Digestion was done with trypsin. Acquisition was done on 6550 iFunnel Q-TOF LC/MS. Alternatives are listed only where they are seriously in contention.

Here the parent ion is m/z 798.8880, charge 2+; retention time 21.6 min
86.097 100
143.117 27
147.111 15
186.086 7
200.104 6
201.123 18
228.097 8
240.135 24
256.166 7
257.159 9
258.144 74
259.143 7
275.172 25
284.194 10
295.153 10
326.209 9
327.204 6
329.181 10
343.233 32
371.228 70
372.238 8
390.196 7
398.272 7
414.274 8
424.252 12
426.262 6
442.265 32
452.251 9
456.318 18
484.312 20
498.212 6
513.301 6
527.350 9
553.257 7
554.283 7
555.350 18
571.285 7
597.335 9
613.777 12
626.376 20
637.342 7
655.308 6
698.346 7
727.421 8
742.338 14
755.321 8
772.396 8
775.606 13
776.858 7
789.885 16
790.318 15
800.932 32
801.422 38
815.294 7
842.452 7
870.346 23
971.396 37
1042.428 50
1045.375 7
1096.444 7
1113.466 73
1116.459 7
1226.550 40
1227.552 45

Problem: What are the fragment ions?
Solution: 86.097 (imm. L/I), 258.144 (b3), 1113.466 (y10), 371.228 (b4), 1042.428 (y9), 1227.552 (y11 isotope), 1226.550 (y11), 971.396 (y8), 343.233 (a4), 275.172 (y2), 240.135 (b3-H2O), 870.346 (y7), 626.376 (b7), 484.312 (b5), 555.350 (b6), 456.318 (a5), 201.123 (b2), 789.885 (precursor-H2O++), 147.111 (y1), 742.338 (y14++), 613.777 (y11++), 284.194 (internal-GIL), 257.159 (y2-H2O), 527.350 (a6), 755.321 (y6), 727.421 (b8), 1096.444 (y10-NH3), 553.257 (y4), 842.452 (b9), 256.166 (internal-LAA), 390.196 (y3)

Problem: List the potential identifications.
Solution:
  ISGILAATDDSYDQK [99%]